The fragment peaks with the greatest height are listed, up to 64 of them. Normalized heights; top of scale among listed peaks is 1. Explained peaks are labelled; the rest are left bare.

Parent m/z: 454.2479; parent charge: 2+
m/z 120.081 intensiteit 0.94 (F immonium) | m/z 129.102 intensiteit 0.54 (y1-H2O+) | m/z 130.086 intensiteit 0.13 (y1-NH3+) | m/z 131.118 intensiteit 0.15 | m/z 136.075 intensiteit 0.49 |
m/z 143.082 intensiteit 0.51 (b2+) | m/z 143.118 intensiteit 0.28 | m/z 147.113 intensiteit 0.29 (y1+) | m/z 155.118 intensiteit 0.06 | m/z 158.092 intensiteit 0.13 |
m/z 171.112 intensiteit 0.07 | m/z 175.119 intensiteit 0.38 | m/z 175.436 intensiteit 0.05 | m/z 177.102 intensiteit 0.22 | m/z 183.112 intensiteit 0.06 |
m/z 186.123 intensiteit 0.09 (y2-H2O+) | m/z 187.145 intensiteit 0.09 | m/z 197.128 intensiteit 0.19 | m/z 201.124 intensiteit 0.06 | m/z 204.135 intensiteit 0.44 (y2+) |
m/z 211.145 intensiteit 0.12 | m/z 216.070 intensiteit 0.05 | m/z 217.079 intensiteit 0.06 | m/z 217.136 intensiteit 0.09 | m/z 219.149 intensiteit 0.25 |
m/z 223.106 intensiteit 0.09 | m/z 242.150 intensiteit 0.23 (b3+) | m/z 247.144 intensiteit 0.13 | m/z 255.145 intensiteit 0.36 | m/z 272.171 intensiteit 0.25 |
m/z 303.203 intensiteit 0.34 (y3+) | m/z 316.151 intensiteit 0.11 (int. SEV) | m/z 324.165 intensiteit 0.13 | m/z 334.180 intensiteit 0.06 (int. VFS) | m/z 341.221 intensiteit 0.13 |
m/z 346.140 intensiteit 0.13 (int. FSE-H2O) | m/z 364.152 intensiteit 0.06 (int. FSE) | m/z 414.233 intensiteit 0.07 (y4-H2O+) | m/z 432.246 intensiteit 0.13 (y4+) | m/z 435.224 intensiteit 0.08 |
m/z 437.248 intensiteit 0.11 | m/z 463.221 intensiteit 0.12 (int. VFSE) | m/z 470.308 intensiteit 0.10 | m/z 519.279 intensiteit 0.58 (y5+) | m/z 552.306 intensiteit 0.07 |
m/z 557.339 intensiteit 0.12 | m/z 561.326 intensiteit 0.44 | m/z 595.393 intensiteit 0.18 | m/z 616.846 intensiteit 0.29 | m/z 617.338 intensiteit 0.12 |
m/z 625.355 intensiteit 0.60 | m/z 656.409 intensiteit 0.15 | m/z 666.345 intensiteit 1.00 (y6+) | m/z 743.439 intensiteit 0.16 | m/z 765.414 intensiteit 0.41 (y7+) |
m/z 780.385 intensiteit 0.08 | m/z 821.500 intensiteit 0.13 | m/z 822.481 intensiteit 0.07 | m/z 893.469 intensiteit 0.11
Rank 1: AAVFSEVGK [near certain, 99%]
Modified residues: none
Molecular formula: C41H66N10O13
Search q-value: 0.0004
Order not shown by the fragments: none

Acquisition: For digestion, trypsin was used. The spectra were recorded on Q Exactive HF.